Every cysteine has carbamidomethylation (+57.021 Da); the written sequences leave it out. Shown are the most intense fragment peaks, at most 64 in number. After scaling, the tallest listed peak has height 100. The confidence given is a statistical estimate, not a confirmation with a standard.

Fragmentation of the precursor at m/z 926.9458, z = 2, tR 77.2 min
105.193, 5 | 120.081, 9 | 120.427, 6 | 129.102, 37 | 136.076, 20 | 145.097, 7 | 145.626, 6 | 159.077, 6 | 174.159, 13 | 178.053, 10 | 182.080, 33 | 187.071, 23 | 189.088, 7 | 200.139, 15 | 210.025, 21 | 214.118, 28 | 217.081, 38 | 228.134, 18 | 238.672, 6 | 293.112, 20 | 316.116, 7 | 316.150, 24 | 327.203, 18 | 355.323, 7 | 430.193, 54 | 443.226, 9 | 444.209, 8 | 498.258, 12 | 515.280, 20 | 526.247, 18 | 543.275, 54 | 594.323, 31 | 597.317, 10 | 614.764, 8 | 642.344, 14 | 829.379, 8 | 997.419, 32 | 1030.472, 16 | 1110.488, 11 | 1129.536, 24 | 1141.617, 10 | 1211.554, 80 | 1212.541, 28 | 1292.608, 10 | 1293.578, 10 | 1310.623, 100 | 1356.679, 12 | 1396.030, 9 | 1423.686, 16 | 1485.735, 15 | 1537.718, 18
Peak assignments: immonium Y 136.076, internal-EG-CO 159.077, y1 182.080, internal-EG 187.071, a2 189.088, internal-NI-CO 200.139, internal-VN 214.118, b2 217.081, internal-NI 228.134, y2-H2O 293.112, internal-EGE 316.116, b3 316.150, internal-VNI 327.203, b4 430.193, a5 515.280, b5-NH3 526.247, b5 543.275, b6 642.344, y8 997.419, b10 1141.617, y10 1211.554, y11-H2O 1292.608, y11-NH3 1293.578, y11 1310.623, y12 1423.686, b13 1485.735
Assignment: TDVNIVTIRENTEGEY (prob. 99%)
Modifications: none | Chemical formula: C78H125N21O31 | Calculated mass: 1851.8850 Da | Error: -4.3 ppm | Species: Homo sapiens | Observed mass: 1851.877 Da

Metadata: Taxonomy: Homo sapiens. Sample details: material: prefrontal cortex, sarkosyl-insoluble filament extract; clinical group: FTLD-TDP type C; extract: sarkosyl-insoluble, chymotrypsin digest; fraction: 1. Peptides were produced with chymotrypsin as the protease. Mass spectrometer Q Exactive Plus, fragmentation HCD.